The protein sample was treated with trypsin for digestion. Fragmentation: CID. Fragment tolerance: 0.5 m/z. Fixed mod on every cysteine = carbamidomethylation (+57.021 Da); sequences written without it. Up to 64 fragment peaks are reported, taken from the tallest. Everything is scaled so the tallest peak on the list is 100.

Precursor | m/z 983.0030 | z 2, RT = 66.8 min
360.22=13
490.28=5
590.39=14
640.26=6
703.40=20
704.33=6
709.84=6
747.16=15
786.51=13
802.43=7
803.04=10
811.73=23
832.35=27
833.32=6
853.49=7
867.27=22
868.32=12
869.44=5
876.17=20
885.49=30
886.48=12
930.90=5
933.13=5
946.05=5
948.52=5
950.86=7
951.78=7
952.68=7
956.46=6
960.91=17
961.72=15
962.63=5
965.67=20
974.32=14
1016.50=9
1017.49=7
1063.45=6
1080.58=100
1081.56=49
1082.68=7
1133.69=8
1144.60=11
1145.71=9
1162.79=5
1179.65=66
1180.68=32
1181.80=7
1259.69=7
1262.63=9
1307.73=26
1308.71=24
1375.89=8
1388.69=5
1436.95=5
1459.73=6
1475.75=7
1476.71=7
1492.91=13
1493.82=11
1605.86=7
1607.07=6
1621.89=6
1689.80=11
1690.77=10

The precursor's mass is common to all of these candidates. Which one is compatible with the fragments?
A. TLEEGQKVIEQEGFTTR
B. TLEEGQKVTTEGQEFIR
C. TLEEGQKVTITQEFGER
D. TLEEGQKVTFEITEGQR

Candidate D. Matched b and y ions: 12 for A, 12 for B, 13 for C and 21 for D.

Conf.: 99%
Marked peaks: 360.22 [y3], 490.28 [y8^2+], 590.39 [y5], 640.26 [b6-18], 703.40 [y6], 704.33 [y6 isotope], 747.16 [y13^2+], 786.51 [b7], 802.43 [y14-18^2+], 811.73 [y14^2+], 832.35 [y7], 833.32 [y7 isotope], 876.17 [y15^2+], 885.49 [b8], 886.48 [b8 isotope], 974.32 [precursor-18^2+], 1063.45 [y9-17], 1080.58 [y9], 1081.56 [y9 isotope], 1133.69 [b10], 1179.65 [y10], 1180.68 [y10 isotope], 1262.63 [b11], 1307.73 [y11], 1308.71 [y11 isotope], 1375.89 [b12], 1459.73 [b13-17], 1475.75 [y13-17], 1492.91 [y13], 1493.82 [y13 isotope], 1605.86 [b14], 1621.89 [y14]